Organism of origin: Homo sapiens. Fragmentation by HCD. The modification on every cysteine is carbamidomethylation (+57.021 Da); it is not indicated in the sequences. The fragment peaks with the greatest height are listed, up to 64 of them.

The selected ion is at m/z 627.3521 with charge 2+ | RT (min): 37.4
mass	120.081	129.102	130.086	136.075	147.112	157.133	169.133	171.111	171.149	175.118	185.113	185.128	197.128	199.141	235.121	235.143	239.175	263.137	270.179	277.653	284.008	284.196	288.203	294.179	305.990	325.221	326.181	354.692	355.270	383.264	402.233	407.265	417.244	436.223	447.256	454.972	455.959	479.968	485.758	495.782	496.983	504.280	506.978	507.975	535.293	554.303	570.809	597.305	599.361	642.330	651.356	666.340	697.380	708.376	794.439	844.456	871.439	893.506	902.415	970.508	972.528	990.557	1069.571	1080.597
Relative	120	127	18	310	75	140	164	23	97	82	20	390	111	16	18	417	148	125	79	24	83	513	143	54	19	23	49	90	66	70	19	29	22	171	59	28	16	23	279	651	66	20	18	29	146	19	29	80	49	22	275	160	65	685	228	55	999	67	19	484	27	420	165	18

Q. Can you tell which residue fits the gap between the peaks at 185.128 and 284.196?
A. Gap of 99.068 observed, consistent with residue mass 99.068 for valine (V).

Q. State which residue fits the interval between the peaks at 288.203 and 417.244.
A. The peaks are 129.041 apart, matching glutamate (E) with residue mass 129.043.

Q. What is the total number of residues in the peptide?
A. 11 residues long.

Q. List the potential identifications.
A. LAVVYGPHEIR
Conf.: 0.99
Also possible: none found

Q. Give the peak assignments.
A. imm(Y) at 136.075, a_2 at 157.133, internal AV at 171.111, internal VV-CO at 171.149, y_1 at 175.118, b_2 at 185.128, internal VV at 199.141, internal VY-CO at 235.143, internal VY at 263.137, internal AVV at 270.179, b_3 at 284.196, y_2 at 288.203, y_5 2+ at 326.181, y_6 2+ at 354.692, a_4 at 355.270, b_4 at 383.264, y_3 at 417.244, y_7 2+ at 436.223, y_8 2+ at 485.758, y_9 2+ at 535.293, y_4 at 554.303, y_10 2+ at 570.809, y_5 at 651.356, y_6 at 708.376, y_7 at 871.439, y_8 at 970.508, y_9 at 1069.571

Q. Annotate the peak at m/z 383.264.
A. The m/z 383.264 peak is b_4, meaning the first 4 residues (LAVV), charge 1+.

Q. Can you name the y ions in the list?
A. y1, y2, y3, y4, y5, y6, y7, y8, y9 and y10.

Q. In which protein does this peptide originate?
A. Exosome complex component RRP41 (EXOSC4, Q9NPD3), residues 49 to 59.